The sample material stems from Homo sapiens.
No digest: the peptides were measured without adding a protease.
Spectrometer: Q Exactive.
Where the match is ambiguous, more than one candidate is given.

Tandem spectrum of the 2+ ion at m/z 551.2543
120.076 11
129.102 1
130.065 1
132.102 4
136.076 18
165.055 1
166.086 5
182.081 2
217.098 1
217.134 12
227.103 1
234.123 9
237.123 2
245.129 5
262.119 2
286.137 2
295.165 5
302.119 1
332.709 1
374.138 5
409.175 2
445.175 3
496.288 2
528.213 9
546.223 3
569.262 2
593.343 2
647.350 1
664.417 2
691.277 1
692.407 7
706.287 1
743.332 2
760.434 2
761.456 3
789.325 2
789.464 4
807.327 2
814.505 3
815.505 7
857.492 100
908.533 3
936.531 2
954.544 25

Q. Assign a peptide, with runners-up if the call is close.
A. NFPEM[Oxidation]ATYL
Chance of being right: 99%

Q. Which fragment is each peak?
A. y(1) = 132.102 | y(2) = 295.165 | y(6) = 743.332 | b(2) = 262.119 | b(6) = 706.287 | b(7) = 807.327 | b(7)-H2O = 789.325 | a(2) = 234.123 | immonium Y = 136.076
Probable co-eluting peptide: FPPLREPVF, charge 2, m/z 551.31; its peaks: y(1) = 166.086 | b(2) = 245.129 | y(5) = 647.350 | y(6) = 760.434 | y(7) = 857.492 | b(8) = 936.531 | y(8) = 954.544